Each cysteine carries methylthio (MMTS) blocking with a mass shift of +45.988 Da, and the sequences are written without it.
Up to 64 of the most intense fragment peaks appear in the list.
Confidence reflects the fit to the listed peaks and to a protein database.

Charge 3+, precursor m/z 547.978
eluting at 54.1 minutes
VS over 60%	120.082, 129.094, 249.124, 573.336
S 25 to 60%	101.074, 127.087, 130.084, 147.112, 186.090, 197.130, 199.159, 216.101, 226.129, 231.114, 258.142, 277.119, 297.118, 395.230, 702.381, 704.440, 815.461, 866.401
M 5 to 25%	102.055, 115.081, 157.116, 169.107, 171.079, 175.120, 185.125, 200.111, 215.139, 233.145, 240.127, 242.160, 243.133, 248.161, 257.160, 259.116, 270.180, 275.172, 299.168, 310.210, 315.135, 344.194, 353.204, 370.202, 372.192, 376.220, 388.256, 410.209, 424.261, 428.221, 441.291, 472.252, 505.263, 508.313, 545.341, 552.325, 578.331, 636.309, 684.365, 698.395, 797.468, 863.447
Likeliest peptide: QKLPQLAGTSIEGTAK, 90%
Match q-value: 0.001; Observed mass: 1640.912 Da
Marked peaks:
| m/z | ion |
|---|---|
| 102.055 | imm E |
| 130.084 | y1-NH3 |
| 147.112 | y1 |
| 257.160 | b2 |
| 376.220 | y4 |
| 505.263 | y5 |
| 578.331 | b5-NH3 |
| 863.447 | y9 |

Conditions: Organism(s): Solanum tuberosum. Sample details: material: tuber tissue. The digestion used trypsin. MS used: Q Exactive.